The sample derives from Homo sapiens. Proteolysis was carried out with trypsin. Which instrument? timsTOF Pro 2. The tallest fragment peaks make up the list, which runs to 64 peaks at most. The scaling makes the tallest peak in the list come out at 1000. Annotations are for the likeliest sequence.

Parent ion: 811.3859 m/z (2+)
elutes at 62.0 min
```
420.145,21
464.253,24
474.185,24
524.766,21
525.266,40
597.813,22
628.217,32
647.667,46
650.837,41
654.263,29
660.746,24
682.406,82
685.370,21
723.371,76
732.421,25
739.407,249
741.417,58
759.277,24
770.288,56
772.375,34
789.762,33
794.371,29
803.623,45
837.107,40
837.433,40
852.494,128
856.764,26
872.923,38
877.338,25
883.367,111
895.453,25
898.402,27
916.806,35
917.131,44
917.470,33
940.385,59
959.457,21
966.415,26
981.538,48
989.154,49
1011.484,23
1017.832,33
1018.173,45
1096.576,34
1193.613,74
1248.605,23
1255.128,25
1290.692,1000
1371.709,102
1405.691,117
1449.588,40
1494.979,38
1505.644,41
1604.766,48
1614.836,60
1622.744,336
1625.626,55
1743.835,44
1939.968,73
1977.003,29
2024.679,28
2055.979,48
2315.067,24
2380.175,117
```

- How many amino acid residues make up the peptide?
  The peptide is 15 residues long.

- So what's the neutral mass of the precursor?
  The value is 1620.757 Da, the product of (m/z − 1.00728) and 2.

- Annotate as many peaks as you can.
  {"739.407": "y7", "852.494": "y8 +L", "981.538": "y9 +E", "1096.576": "y10 +D", "1193.613": "y11 +P", "1290.692": "y12 +P", "1405.691": "y13 +D", "770.288": "b7", "883.367": "b8 +L", "940.385": "b9 +G"}

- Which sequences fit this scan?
  SEDPPDELGPPLAER
Match confidence: 0.99

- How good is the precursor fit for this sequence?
  Calc. m/z 811.3888, error -3.6 ppm.

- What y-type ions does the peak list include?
  y7, y8, y9, y10, y11, y12 and y13.